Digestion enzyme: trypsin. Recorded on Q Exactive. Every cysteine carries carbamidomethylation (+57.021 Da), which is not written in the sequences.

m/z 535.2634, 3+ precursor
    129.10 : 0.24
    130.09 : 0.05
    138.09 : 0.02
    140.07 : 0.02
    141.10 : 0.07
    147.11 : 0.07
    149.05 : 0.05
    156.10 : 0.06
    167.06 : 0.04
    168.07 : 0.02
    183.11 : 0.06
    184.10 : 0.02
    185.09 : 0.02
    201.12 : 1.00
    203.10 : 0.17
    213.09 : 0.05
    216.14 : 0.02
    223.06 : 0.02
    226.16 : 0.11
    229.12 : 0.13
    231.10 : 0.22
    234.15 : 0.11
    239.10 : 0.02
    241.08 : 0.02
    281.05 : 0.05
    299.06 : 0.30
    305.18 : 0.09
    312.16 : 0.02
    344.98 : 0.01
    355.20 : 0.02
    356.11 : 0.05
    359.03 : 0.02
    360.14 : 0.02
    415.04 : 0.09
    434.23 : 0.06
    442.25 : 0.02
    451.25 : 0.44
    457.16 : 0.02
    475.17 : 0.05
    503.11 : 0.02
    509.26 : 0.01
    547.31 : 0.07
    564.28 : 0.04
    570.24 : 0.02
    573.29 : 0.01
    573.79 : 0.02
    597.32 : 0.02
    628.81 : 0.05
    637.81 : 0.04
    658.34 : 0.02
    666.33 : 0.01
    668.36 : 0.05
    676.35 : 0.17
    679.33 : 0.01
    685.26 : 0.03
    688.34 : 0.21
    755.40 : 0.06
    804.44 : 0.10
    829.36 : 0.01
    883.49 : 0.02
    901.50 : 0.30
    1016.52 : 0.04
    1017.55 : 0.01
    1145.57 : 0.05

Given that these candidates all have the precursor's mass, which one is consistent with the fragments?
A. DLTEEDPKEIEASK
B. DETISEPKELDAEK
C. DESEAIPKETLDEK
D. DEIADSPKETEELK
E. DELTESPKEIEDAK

(A)

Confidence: secure
Peak labels:
y1-H2O 129.10
y1-NH3 130.09
y1 147.11
DP-CO internal 185.09
a2 201.12
TE-CO internal 203.10
DP internal 213.09
y2-H2O 216.14
PK internal 226.16
b2 229.12
TE internal 231.10
y2 234.15
y3 305.18
b3-H2O 312.16
TEE internal 360.14
y4 434.23
y8-H2O++ 442.25
y8++ 451.25
TEED internal 475.17
y5 547.31
y10-H2O++ 564.28
b5-H2O 570.24
y10++ 573.29
PKEIE internal 597.32
y11-H2O++ 628.81
y11++ 637.81
y6-H2O 658.34
PKEIEA internal 668.36
y6 676.35
y12-H2O++ 679.33
y12++ 688.34
y7 804.44
y8-H2O 883.49
y8 901.50
y9 1016.52
y10 1145.57